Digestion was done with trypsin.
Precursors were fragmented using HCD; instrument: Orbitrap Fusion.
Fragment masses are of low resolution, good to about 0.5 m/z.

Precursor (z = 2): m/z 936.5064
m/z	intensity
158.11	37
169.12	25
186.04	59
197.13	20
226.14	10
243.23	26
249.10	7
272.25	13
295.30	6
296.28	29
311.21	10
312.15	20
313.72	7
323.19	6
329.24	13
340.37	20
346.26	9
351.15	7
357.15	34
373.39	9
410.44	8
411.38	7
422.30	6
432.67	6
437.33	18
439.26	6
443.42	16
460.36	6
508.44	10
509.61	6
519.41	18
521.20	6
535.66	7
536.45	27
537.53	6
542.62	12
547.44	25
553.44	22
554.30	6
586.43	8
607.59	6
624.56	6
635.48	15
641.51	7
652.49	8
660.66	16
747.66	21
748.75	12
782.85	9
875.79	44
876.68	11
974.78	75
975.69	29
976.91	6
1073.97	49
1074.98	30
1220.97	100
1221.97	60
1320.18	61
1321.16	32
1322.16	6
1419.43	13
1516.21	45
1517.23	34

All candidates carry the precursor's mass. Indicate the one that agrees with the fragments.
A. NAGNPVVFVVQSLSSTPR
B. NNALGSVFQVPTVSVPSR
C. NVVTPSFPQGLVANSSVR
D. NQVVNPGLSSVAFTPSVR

A
Match counts for b and y ions: 18 for A, 1 for B, 0 for C and 4 for D.

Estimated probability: 99%
Fragment annotation: 272.25 (y2 +PR), 373.39 (y3 +T), 460.36 (y4 +S), 547.44 (y5 +S), 660.66 (y6 +L), 747.66 (y7 +S), 875.79 (y8 +Q), 974.78 (y9 +V), 1073.97 (y10 +V), 1220.97 (y11 +F), 1320.18 (y12 +V), 1516.21 (y14 +PV), 186.04 (b2 +NA), 243.23 (b3 +G), 357.15 (b4 +N), 553.44 (b6 +PV), 652.49 (b7 +V), 443.42 (y4-NH3), 169.12 (b2-NH3), 226.14 (b3-NH3), 340.37 (b4-NH3), 437.33 (b5-NH3), 535.66 (b6-H2O), 536.45 (b6-NH3), 635.48 (b7-NH3), 158.11 (a2), 329.24 (a4), 624.56 (a7), 554.30 (b6 isotope), 748.75 (y7 isotope), 876.68 (y8 isotope), 975.69 (y9 isotope), 1074.98 (y10 isotope), 1221.97 (y11 isotope), 1321.16 (y12 isotope), 1517.23 (y14 isotope)